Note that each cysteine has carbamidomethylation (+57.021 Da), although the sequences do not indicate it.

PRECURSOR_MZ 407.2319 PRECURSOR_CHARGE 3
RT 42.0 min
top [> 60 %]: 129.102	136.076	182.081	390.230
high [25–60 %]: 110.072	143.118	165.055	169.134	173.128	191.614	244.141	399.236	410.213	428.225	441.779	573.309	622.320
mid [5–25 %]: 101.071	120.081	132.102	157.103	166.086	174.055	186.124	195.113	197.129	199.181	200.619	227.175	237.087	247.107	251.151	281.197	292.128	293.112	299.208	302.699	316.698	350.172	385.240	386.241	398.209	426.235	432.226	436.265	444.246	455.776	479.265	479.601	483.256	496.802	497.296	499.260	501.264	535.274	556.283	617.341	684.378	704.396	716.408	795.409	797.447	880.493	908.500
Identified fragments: 182.081 [y1 +Y], 244.141 [b2 +RS], 428.225 [b4 +PS], 499.260 [b5 +A], 556.283 [b6 +G], 684.378 [b7 +K], 399.236 [b8++ +L], 455.776 [b9++ +I], 292.128 [y2-H2O], 293.112 [y2-NH3], 704.396 [y6-NH3], 410.213 [b4-H2O], 390.230 [b8-H2O++], 299.208 [internal GKL], 101.071 [immonium Q], 136.076 [immonium Y]
Assignment: RSPSAGKLIQY (prob. 99%)
Formula: C54H90N16O16 | Calculated monoisotopic mass: 1218.6721 Da | Error: +1.5 ppm | Backbone bonds with an ion: 8 of 10 | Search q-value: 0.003 | Precursor neutral mass: 1218.674 Da | Cleavage: one end was not made by the enzyme | Order not shown by the fragments: R1-S2, P3-S4

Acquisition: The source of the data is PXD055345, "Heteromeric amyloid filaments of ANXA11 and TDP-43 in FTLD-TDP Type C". Sample from Homo sapiens. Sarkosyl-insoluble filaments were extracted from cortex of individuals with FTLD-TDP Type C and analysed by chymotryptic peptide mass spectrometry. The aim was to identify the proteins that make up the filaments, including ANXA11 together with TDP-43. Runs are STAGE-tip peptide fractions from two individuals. Recorded for this sample: material: prefrontal cortex, sarkosyl-insoluble filament extract; clinical group: FTLD-TDP type C; extract: sarkosyl-insoluble, chymotrypsin digest; fraction: 4. Digestion protease: chymotrypsin. Recorded with HCD fragmentation (instrument: Q Exactive Plus).